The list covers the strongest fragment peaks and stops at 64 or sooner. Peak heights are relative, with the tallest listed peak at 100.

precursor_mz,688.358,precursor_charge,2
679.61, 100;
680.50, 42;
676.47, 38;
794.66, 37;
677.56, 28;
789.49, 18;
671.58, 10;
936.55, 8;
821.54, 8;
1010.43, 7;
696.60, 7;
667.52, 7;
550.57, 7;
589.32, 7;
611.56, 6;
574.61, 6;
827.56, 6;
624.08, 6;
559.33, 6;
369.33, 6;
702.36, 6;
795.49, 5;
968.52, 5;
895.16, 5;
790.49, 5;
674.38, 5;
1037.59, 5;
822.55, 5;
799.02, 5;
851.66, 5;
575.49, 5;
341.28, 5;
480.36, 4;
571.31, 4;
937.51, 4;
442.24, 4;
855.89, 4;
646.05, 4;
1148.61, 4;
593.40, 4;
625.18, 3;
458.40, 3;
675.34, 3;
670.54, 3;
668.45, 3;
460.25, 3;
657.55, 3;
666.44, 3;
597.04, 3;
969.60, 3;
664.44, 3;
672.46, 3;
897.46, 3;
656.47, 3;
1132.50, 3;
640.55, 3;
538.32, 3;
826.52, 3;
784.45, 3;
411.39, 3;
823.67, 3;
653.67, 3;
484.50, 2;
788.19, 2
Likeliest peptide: EFMFHPELVVK
Confidence: high, 98%
Chemical formula: C66H98N14O16S
Calculated monoisotopic mass: 1374.7006 Da
Explained intensity: 32%
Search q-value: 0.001
Residues whose order the peaks leave open: E1-M3, H5-P6, L8-K11
Peak identities: {"458.40": "y4", "666.44": "y6-H2O", "667.52": "y6-NH3", "668.45": "y6-NH3 iso1", "674.38": "b5-H2O", "679.61": "precursor-H2O 2+", "789.49": "b6", "790.49": "b6 iso1", "821.54": "y7", "822.55": "y7 iso1", "968.52": "y8", "969.60": "y8 iso1"}

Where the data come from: The sample analysed here came from Magallana gigas. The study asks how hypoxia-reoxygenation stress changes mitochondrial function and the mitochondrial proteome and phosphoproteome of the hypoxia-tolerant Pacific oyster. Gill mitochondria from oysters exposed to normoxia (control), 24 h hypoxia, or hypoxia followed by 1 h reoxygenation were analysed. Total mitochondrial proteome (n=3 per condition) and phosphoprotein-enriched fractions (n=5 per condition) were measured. Recorded for this sample: material: gill mitochondria; extract: phosphoprotein-enriched mitochondrial proteins. Cleavage enzyme: trypsin. Fragment tolerance: 0.5 m/z.